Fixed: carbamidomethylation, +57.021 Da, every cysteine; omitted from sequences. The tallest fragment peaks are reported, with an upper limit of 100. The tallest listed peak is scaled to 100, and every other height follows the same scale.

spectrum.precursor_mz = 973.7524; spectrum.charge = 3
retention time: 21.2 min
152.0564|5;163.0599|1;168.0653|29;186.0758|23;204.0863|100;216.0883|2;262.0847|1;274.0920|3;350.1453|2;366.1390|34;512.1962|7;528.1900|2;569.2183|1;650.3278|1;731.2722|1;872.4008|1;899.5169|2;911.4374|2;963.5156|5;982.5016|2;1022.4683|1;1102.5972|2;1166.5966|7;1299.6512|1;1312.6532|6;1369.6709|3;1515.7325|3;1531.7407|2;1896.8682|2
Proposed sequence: unidentified

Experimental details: Enzymatic digestion was performed using trypsin. Fragment ions were generated by HCD.